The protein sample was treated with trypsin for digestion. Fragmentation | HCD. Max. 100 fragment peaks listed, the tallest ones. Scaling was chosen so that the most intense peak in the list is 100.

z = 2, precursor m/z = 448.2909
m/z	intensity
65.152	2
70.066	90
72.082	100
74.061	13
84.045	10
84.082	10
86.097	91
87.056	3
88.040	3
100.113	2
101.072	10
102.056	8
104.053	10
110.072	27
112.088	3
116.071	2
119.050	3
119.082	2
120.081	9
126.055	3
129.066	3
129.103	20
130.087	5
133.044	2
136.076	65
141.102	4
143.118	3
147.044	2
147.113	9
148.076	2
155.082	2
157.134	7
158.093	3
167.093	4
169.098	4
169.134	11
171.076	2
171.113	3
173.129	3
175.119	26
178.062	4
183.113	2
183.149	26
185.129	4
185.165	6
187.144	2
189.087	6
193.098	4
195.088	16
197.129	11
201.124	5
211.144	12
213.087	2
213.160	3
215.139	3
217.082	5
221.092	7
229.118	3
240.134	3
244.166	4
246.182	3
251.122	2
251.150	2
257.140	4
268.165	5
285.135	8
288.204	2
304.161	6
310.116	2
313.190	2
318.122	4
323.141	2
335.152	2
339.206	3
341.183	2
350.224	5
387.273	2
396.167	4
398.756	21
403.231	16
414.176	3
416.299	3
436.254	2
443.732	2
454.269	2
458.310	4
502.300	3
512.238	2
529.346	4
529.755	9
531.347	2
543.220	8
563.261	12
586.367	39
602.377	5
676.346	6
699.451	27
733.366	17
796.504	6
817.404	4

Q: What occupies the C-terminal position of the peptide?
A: Arginine, R.

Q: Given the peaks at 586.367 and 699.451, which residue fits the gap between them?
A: Gap 113.084: leucine or isoleucine (L/I), residue mass 113.084.

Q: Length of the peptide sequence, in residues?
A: Its length is 9 residues.

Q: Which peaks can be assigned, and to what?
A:
175.119	y1 +R
387.273	y3 +LV
458.310	y4 +A
529.346	y5 +A
586.367	y6 +G
699.451	y7 +L
796.504	y8 +P
398.756	y8(2+)
197.129	b2 +VP
158.093	y1-NH3
169.134	a2
101.072	internal-GA-CO
129.066	internal-GA
143.118	internal-LG-CO
157.134	internal-AL-CO
171.113	internal-LG
183.149	internal-PL-CO
185.129	internal-AL
185.165	internal-LV-CO
211.144	internal-PL
213.160	internal-LV
268.165	internal-PLG
313.190	internal-LGAA
339.206	internal-PLGA
70.066	immonium P
72.082	immonium V
86.097	immonium L/I
112.088	immonium R-NH3

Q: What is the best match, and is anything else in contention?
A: {"VPLGAALVR": "99%"}

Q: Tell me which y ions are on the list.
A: y1, y3, y4, y5, y6, y7 and y8.